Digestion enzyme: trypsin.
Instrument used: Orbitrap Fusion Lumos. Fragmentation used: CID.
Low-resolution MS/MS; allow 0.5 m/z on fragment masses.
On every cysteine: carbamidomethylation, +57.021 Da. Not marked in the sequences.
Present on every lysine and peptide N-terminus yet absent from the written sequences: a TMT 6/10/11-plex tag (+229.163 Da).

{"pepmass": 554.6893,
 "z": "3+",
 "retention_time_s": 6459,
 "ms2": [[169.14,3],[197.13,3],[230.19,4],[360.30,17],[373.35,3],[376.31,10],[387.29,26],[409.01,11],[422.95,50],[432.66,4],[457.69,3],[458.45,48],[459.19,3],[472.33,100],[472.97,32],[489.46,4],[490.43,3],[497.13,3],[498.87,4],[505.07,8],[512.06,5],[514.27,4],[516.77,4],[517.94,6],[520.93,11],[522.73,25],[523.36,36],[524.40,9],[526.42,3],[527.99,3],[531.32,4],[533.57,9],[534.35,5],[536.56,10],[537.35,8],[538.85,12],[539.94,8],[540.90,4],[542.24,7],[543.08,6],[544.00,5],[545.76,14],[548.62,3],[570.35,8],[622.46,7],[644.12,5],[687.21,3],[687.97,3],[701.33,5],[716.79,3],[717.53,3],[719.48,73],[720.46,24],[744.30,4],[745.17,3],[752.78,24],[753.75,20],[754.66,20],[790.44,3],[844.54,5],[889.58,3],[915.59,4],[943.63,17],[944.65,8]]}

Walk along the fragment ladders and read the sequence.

Given a precursor m/z of 554.6893 and a charge of 3+, the neutral mass equals 1661.046 Da.

We read the y series from the C-terminus, starting from water plus a proton (19.018):
y1 376.31: +357.29 = K(+229.16)
y2 523.36: +147.05 = F
y3 622.46: +99.10 = V
y4 719.48: +97.02 = P
y6 889.58: +170.10 = maybe A + V, or G + L/I; order not shown
Spacing between the final y ion and MH+: 772.47 = maybe K(+229.16) + W, after taking off the terminal +229.16; order not shown

b ions in order from the N-terminus, measured from a proton (1.007):
b ion 844.54: +843.53 = a stretch of undetermined residues
b ion 943.63: +99.09 = V

b 844.54 plus y 889.58 differs from the neutral mass plus two protons by 71.06 = A

What the steps support is [772.47 Da]AVPVFK; they leave the rest open.

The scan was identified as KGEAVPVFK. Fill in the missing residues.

772.47 = [TMT6plex]-K[TMT6plex]GE (calculated 772.485)
Peptide mass: 1661.048 Da (calculated).

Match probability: 0.99
Explained peaks:
376.31	y1
523.36	y2
622.46	y3
719.48	y4
360.30	y4(2+)
889.58	y6
387.29	b3(2+)
844.54	b4
422.95	b4(2+)
943.63	b5
472.33	b5(2+)
520.93	b6(2+)
570.35	b7(2+)
644.12	b8(2+)
524.40	y2 isotope
720.46	y4 isotope
944.65	b5 isotope